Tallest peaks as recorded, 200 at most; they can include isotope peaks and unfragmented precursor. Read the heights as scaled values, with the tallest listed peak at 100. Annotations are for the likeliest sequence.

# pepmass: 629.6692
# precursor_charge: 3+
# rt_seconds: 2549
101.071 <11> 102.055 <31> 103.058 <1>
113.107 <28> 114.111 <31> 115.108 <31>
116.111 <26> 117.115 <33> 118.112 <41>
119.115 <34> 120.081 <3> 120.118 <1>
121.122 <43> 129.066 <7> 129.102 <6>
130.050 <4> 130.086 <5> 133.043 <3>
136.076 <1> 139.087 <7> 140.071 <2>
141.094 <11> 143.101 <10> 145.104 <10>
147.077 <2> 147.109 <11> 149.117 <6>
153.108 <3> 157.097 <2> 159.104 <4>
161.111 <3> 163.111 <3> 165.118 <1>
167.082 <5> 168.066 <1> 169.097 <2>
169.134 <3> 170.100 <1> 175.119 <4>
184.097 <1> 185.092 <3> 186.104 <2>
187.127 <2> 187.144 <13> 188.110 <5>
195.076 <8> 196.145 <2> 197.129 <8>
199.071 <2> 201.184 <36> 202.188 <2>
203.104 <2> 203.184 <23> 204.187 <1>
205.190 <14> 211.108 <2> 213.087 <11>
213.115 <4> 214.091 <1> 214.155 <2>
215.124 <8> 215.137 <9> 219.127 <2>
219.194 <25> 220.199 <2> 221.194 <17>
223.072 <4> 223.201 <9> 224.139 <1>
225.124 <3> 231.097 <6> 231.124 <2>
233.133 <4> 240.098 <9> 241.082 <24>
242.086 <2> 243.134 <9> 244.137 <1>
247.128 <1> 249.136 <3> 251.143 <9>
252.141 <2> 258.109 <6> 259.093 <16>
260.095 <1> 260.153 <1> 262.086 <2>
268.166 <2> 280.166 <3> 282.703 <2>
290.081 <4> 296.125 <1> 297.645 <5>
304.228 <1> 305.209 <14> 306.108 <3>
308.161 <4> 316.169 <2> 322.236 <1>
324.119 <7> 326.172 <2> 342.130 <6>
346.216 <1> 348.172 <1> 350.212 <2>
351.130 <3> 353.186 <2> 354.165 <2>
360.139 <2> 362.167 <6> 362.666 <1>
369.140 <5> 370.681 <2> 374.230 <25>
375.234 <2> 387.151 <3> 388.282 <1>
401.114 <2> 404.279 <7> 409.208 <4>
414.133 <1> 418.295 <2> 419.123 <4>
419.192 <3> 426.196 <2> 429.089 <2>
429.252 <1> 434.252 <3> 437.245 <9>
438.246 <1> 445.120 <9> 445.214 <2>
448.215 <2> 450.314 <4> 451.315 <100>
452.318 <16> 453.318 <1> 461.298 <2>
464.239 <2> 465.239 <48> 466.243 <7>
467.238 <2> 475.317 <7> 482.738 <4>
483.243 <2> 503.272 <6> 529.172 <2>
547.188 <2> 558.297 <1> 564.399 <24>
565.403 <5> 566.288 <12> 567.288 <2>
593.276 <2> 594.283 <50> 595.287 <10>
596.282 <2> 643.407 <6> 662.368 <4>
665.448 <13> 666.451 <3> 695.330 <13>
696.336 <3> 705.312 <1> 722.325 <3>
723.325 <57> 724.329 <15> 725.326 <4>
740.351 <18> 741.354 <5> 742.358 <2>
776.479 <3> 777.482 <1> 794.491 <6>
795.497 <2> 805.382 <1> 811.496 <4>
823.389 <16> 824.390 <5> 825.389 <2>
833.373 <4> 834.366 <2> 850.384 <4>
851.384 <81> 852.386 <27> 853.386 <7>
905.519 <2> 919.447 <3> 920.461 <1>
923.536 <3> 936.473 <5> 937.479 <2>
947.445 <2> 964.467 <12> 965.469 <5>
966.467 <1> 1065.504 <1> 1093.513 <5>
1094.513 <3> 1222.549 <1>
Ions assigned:
- 101.07: Q immonium
- 102.06: E immonium
- 103.06: E immonium 13C
- 113.11: tag reporter
- 114.11: tag reporter
- 115.11: tag reporter
- 116.11: tag reporter
- 117.12: tag reporter
- 118.11: tag reporter
- 119.12: tag reporter
- 120.12: tag reporter
- 121.12: tag reporter
- 133.04: C(cam) immonium
- 187.14: TI-CO internal
- 197.13: TI-H2O internal
- 203.10: ET-CO internal
- 213.09: ET-H2O internal
- 214.09: ET-H2O internal 13C
- 215.14: TI internal
- 225.12: LE-H2O internal
- 231.10: ET internal
- 240.10: EQ-H2O internal
- 241.08: EE-H2O internal
- 242.09: EE-H2O internal 13C
- 243.13: LE internal
- 244.14: LE internal 13C
- 258.11: EQ internal
- 259.09: EE internal
- 260.10: EE internal 13C
- 282.70: y2++
- 305.21: tag ion
- 342.13: EET-H2O internal
- 360.14: EET internal
- 369.14: EEQ-H2O internal
- 387.15: EEQ internal
- 437.25: a1
- 438.25: a1 13C
- 451.32: y1
- 452.32: y1 13C
- 453.32: y1 13C2
- 465.24: b1
- 466.24: b1 13C
- 467.24: b1 13C2
- 564.40: y2
- 565.40: y2 13C
- 566.29: a2
- 567.29: a2 13C
- 594.28: b2
- 595.29: b2 13C
- 596.28: b2 13C2
- 665.45: y3
- 666.45: y3 13C
- 695.33: a3
- 696.34: a3 13C
- 705.31: b3-H2O
- 723.33: b3
- 724.33: b3 13C
- 725.33: b3 13C2
- 776.48: y4-H2O
- 777.48: y4-H2O 13C
- 794.49: y4
- 795.50: y4 13C
- 823.39: a4
- 824.39: a4 13C
- 825.39: a4 13C2
- 833.37: b4-H2O
- 834.37: b4-NH3
- 851.38: b4
- 852.39: b4 13C
- 853.39: b4 13C2
- 905.52: y5-H2O
- 923.54: y5
- 936.47: a5
- 937.48: a5 13C
- 947.45: b5-NH3
- 964.47: b5
- 965.47: b5 13C
- 966.47: b5 13C2
- 1065.50: a6
- 1093.51: b6
- 1094.51: b6 13C
- 1222.55: b7
Proposed peptide: [iTRAQ8plex]-C[Carbamidomethyl]EEQLEETIK[iTRAQ8plex]
Match probability: 99%
Modifications: an iTRAQ 8-plex tag on the N-terminus, carbamidomethylation on C1 and an iTRAQ 8-plex tag on K10
Monoisotopic mass: 1885.9917 Da
Share of listed intensity explained: 67%
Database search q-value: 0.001
Observed mass: 1885.986 Da

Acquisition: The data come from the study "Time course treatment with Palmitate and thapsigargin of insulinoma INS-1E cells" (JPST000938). The sample originates from Rattus rattus. Digestion was done with trypsin. The instrument in this experiment was LTQ Orbitrap Velos; ions were fragmented by HCD.